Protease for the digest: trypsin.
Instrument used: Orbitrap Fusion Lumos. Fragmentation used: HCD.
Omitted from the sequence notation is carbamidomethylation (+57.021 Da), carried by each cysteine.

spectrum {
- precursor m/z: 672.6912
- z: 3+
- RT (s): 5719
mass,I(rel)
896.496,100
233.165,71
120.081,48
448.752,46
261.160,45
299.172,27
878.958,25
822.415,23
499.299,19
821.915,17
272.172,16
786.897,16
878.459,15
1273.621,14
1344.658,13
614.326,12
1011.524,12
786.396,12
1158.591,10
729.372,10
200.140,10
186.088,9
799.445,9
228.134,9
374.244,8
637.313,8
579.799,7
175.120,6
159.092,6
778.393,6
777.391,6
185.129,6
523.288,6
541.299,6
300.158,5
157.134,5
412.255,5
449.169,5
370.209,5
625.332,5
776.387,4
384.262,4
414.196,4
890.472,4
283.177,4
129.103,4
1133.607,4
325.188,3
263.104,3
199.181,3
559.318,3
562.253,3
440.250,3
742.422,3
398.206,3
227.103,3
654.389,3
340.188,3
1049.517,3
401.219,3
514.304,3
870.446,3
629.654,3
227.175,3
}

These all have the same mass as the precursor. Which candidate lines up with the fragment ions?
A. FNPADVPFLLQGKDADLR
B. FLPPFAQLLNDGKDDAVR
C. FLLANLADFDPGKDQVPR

Answer: C
How many b and y ions does each candidate match? 1 for A, 3 for B and 20 for C.

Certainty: confident
Peak identities:
F immonium 120.081
LA-CO internal 157.134
y1 175.120
LA internal 185.129
AN internal 186.088
LL-CO internal 199.181
NL-CO internal 200.140
LL internal 227.175
NL internal 228.134
a2 233.165
b2 261.160
DF internal 263.104
y2 272.172
PGK internal 283.177
LAN internal 299.172
LAD internal 300.158
QVP internal 325.188
ANLA internal 370.209
b3 374.244
DPGK internal 398.206
LLAN internal 412.255
NLAD internal 414.196
y8++ 448.752
ADFD internal 449.169
y4 499.299
y10++ 579.799
y5 614.326
PGKDQV internal 625.332
y11++ 637.313
y13++ 729.372
y6 742.422
y14-H2O++ 777.391
y14++ 786.396
y14++ M+1 786.897
y7 799.445
y15++ 821.915
y15++ M+1 822.415
y16++ 878.459
y16++ M+1 878.958
y8 896.496
y9 1011.524
y10 1158.591
y11 1273.621
y12 1344.658